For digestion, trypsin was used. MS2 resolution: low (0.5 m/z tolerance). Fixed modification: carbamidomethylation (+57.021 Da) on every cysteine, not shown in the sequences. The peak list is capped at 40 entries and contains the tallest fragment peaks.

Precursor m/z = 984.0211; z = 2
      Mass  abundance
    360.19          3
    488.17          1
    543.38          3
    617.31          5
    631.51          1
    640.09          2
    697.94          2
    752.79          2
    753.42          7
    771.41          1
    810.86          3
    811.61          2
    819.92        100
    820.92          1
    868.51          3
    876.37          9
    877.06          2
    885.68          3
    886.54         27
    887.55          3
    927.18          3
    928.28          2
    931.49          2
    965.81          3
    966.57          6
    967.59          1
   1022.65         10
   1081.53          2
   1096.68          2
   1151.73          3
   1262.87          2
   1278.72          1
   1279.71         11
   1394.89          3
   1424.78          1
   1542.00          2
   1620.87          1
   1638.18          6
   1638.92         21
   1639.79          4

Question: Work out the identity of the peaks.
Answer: 543.38 [y5]; 886.54 [y8 +PFV]; 1022.65 [y9 +K[+8.0142]]; 1151.73 [y10 +E]; 1279.71 [y11 +Q]; 1394.89 [y12 +D]; 1638.92 [y14 +PF]; 819.92 [y14^2]; 876.37 [y15^2 +I]; 927.18 [y16^2 +T]; 1081.53 [b9]; 1424.78 [b12 +PFV]; 868.51 [y8-H2O]; 1262.87 [y11-NH3]; 1620.87 [y14-H2O]; 887.55 [y8 13C]; 1639.79 [y14 13C]

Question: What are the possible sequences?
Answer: NTIPFDQEK[+8.0142]PFVTSGIR[+10.0083], probability 99%

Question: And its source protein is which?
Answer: Serine hydroxymethyltransferase (glyA, A6QIV7), residues 342 to 358.

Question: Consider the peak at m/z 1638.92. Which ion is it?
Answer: m/z 1638.92, ion y14, the last 14 residues (PFDQEKPFVTSGIR), charge 1+.

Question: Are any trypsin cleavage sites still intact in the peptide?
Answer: Missed sites: 0.

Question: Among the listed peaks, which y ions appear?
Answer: y5, y8, y9, y10, y11, y12, y14, y15 and y16.